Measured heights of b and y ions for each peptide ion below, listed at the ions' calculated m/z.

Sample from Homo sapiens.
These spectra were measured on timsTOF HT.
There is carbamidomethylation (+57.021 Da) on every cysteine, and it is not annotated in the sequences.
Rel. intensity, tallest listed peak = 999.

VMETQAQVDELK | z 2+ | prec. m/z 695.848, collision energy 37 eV
```text
(1291.620,320) <y_11>
(1160.579,666) <y_10>
(1031.537,366) <y_9>
(930.489,200) <y_8>
(887.429,225) <b_8>
(802.430,233) <y_7>
(788.361,304) <b_7>
(731.393,296) <y_6>
(660.302,175) <b_6>
(603.335,758) <y_5>
(589.265,366) <b_5>
(504.266,237) <y_4>
(461.206,212) <b_4>
(389.239,162) <y_3>
(360.159,341) <b_3>
(231.116,999) <b_2>
```

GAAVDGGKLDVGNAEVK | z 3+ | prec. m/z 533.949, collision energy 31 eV
```text
(944.505,377) <y_9>
(831.421,288) <y_8>
(769.420,555) <b_9>
(716.394,225) <y_7>
(700.873,920) <y_14²⁺>
(651.338,690) <y_13²⁺>
(617.325,502) <y_6>
(593.825,743) <y_12²⁺>
(560.304,528) <y_5>
(492.261,622) <b_11²⁺>
(446.261,999) <y_4>
(375.224,392) <y_3>
(246.181,805) <y_2>
```

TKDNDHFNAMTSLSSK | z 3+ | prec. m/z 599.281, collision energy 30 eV
```text
(824.418,999) <y_8>
(783.846,677) <y_14²⁺>
(753.381,262) <y_7>
(711.306,546) <b_6>
(681.791,459) <b_12²⁺>
(622.341,311) <y_6>
(521.293,606) <y_5>
(434.261,240) <y_4>
```

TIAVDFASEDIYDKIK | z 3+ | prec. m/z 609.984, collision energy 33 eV
```text
(1181.605,352) <y_10>
(1110.568,396) <y_9>
(1023.536,151) <y_8>
(894.493,390) <y_7>
(807.406,302) <y_14²⁺>
(779.466,264) <y_6>
(771.888,672) <y_13²⁺>
(722.354,710) <y_12²⁺>
(666.382,659) <y_5>
(664.840,496) <y_11²⁺>
(647.340,195) <b_6>
(591.306,999) <y_10²⁺>
(512.271,811) <y_8²⁺>
(503.319,377) <y_4>
(388.292,377) <y_3>
(286.176,698) <b_3>
```

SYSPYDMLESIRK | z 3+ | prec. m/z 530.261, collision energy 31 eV
```text
(991.524,966) <y_8>
(876.497,549) <y_7>
(745.457,483) <y_6>
(669.840,999) <y_11²⁺>
(632.373,666) <y_5>
(626.324,966) <y_10²⁺>
(503.330,466) <y_4>
```

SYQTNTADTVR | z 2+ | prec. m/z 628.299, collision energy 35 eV
```text
(1005.496,405) <y_9>
(877.437,999) <y_8>
(776.390,898) <y_7>
(662.347,283) <y_6>
(561.299,513) <y_5>
(490.262,567) <y_4>
(379.161,526) <b_3>
(375.235,830) <y_3>
```

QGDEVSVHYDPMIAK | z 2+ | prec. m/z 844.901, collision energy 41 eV
```text
(1160.577,476) <y_10>
(1130.475,674) <b_10>
(974.476,539) <y_8>
(837.417,999) <y_7>
(674.354,555) <y_6>
(559.327,547) <y_5>
(462.274,912) <y_4>
(331.234,824) <y_3>
```

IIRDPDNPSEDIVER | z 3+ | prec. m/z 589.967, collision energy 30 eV
```text
(944.468,200) <y_8>
(847.416,425) <y_7>
(824.426,541) <b_7>
(771.363,780) <y_13²⁺>
(760.384,728) <y_6>
(710.383,606) <b_6>
(631.341,297) <y_5>
(529.759,696) <y_9²⁺>
(516.314,322) <y_4>
(498.303,522) <b_4>
(472.738,735) <y_8²⁺>
(461.243,554) <b_8²⁺>
(403.230,999) <y_3>
(304.162,664) <y_2>
```

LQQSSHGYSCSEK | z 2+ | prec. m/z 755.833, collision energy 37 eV
```text
(1364.554,743) <b_12>
(1235.511,999) <b_11>
(1148.479,935) <b_10>
(1141.458,538) <y_10>
(967.394,435) <y_8>
(830.335,487) <y_7>
(681.331,743) <b_6>
(523.218,589) <y_4>
```

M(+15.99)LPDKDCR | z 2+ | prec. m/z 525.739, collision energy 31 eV
```text
(903.435,431) <y_7>
(790.351,366) <y_6>
(716.328,464) <b_6>
(693.298,320) <y_5>
(578.271,248) <y_4>
(450.177,248) <y_3>
(335.150,490) <y_2>
(261.127,999) <b_2>
```

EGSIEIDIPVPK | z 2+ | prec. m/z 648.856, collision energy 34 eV
```text
(1110.641,276) <y_10>
(1023.608,371) <y_9>
(910.524,647) <y_8>
(781.482,576) <y_7>
(744.341,219) <b_7>
(668.398,304) <y_6>
(553.371,414) <y_5>
(440.287,999) <y_4>
(343.234,395) <y_3>
(244.166,442) <y_2>
```